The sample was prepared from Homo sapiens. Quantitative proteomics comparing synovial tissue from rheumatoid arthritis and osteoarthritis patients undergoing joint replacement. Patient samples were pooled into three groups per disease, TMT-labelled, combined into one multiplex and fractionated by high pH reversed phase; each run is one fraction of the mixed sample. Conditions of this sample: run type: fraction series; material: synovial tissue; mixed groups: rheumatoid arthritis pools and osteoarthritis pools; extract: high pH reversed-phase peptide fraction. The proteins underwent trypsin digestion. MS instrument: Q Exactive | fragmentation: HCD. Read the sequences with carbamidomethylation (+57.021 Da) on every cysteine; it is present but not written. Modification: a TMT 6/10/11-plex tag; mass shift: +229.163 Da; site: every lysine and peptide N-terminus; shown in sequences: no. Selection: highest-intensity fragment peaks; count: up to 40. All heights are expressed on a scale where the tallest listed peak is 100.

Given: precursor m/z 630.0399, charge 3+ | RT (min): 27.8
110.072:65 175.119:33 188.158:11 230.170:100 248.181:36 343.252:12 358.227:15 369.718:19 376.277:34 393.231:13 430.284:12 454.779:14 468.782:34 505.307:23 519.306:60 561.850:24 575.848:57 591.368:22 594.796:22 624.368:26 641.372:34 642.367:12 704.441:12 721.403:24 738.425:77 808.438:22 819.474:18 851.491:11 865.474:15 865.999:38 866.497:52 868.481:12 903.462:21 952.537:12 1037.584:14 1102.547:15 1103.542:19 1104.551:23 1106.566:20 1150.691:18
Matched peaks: y1 +R = 175.119 | y6 = 641.372 | y7 +P = 738.425 | y7²⁺ = 369.718 | b1 +Y = 393.231 | b4²⁺ +KGE = 468.782 | b5²⁺ +T = 519.306 | b6 +L = 1150.691 | b6²⁺ = 575.848 | b7²⁺ +P = 624.368 | y7-NH3 = 721.403 | intact tag = 230.170
First choice: YKGETLPPVGVNR, probability 0.99
Chemical formula: C80[13C]8H144N20[15N]2O23
Calculated mass: 1887.0984 Da
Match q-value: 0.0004
Precursor neutral mass: 1887.098 Da
Stretches of unproven order: K2-E4, P8-N12